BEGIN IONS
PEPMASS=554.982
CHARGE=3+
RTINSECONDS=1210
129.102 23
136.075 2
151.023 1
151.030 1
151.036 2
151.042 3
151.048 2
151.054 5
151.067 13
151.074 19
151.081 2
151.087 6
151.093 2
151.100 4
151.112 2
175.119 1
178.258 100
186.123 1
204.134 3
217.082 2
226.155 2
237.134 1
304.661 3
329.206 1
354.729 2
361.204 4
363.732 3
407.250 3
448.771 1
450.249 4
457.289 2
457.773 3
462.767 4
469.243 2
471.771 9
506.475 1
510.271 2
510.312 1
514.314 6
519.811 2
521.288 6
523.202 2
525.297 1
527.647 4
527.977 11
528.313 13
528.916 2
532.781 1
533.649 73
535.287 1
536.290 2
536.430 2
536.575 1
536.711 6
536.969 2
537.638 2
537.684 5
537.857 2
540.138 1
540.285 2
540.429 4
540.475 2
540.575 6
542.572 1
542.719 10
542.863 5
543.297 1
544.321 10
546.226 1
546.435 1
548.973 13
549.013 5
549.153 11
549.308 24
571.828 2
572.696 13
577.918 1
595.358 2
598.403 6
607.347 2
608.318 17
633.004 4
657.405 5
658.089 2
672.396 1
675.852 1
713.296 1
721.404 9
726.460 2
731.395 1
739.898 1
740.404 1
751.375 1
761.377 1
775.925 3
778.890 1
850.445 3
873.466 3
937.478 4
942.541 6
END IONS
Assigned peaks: 175.119 [y1] | 304.661 [y5++] | 329.206 [y6-CH4SO++] | 354.729 [b6-H2O++] | 361.204 [y6++] | 363.732 [b6++] | 407.250 [b7++] | 450.249 [y3] | 457.289 [y4-CH4SO] | 462.767 [b8-H2O++] | 469.243 [y8++] | 471.771 [b8++] | 521.288 [y4] | 528.313 [b9++] | 533.649 [prec-CH4SO+++] | 544.321 [y5-CH4SO] | 548.973 [prec-H2O+++] | 549.308 [prec-NH3+++] | 571.828 [b10++] | 598.403 [b5] | 607.347 [b11++] | 608.318 [y5] | 657.405 [y6-CH4SO] | 721.404 [y6] | 726.460 [b6] | 850.445 [y7] | 937.478 [y8] | 942.541 [b8]
Possible identities:
* ISRIKQSELSAKM[Oxidation]R	very strong, 99%
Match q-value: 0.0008; Observed mass: 1661.924 Da

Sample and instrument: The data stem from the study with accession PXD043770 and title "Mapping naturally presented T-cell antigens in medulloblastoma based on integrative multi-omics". Source species: Homo sapiens. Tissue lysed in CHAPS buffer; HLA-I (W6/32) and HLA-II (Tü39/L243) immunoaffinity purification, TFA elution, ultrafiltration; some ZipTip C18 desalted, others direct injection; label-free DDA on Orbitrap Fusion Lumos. Sample details: material: brain tumor tissue; clinical group: medulloblastoma; extract: HLA class II immunoprecipitation (Tü39 and L243). Enzyme field: none; sample not digested. Note that the data were acquired on Orbitrap Fusion Lumos with HCD fragmentation.